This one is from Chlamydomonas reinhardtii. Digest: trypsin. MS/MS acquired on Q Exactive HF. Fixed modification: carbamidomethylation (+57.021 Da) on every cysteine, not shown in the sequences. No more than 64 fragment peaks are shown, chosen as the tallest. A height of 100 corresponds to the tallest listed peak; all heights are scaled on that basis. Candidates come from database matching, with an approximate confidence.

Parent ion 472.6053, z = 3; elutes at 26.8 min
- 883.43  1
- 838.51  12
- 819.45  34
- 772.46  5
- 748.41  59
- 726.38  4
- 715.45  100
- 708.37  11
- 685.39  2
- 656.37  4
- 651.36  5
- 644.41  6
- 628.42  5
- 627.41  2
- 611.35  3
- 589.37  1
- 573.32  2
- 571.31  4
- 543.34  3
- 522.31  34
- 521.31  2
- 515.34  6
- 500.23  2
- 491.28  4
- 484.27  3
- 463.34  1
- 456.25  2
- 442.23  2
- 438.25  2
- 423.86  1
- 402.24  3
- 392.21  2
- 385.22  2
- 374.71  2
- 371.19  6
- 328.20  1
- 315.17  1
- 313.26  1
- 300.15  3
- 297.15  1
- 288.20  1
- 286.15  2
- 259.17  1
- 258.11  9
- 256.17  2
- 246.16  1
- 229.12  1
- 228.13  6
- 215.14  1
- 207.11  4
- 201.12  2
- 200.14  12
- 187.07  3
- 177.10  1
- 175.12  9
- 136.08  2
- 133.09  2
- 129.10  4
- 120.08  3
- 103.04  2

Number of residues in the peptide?
Its length is 13 residues.

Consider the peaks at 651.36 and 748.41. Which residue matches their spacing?
That is a gap of 97.05, so it matches proline (P) (residue mass 97.05).

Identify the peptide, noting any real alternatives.
1) ILDAAIAPEPIHR, probability 99%

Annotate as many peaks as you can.
175.12 y1 | 522.31 y4 | 651.36 y5 | 748.41 y6 | 374.71 y6²⁺ | 819.45 y7 | 484.27 b5 | 256.17 int(AAI) | 258.11 int(DAA) | 300.15 int(LDA) | 371.19 int(LDAA)

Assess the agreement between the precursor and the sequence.
The error is +0.6 ppm relative to the theoretical m/z of 472.6050.

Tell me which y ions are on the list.
y1, y4, y5, y6 and y7.

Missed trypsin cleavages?
The peptide contains none.